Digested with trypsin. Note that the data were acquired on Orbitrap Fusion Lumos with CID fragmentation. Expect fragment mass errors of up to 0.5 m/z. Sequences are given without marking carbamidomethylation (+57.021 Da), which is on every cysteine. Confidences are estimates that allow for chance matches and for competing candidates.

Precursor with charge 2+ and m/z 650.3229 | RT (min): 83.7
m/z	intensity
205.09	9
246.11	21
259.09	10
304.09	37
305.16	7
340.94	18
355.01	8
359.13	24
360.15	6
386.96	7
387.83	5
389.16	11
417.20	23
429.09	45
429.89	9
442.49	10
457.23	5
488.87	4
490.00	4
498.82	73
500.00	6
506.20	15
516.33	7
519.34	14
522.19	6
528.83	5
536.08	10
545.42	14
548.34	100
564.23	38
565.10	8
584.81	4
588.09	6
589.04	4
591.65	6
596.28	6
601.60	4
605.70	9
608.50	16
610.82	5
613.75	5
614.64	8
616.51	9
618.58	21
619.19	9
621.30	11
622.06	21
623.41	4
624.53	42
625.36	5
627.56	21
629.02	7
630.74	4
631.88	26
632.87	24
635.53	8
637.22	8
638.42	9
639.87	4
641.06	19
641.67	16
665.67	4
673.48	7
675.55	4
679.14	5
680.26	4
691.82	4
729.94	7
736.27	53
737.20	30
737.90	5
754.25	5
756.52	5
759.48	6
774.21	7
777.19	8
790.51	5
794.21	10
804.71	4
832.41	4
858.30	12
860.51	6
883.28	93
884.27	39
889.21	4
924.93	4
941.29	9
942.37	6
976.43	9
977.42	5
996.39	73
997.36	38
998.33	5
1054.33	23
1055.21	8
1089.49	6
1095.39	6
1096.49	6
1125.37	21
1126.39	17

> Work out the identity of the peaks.
205.09 (b2), 246.11 (y2), 304.09 (b3), 359.13 (y3), 360.15 (y3 isotope), 389.16 (a4), 417.20 (b4), 498.82 (y8++), 506.20 (y4), 548.34 (y9++), 564.23 (b5), 565.10 (b5 isotope), 621.30 (y5), 679.14 (b6), 736.27 (y6), 737.20 (y6 isotope), 794.21 (b7), 883.28 (y7), 884.27 (y7 isotope), 941.29 (b8), 942.37 (b8 isotope), 996.39 (y8), 997.36 (y8 isotope), 1054.33 (b9), 1055.21 (b9 isotope), 1095.39 (y9), 1125.37 (b10), 1126.39 (b10 isotope)

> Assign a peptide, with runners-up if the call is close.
{"GFVLM(ox)DDFLAR": 0.99}

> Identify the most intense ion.
The signal at m/z 548.34 is annotated y9++: the last 9 residues (VLMDDFLAR), charge 2+.

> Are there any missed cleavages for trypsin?
It has none.

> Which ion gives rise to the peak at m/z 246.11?
m/z 246.11, ion y2, the last 2 residues (AR), charge 1+.

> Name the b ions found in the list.
b2, b3, b4, b5, b6, b7, b8, b9 and b10.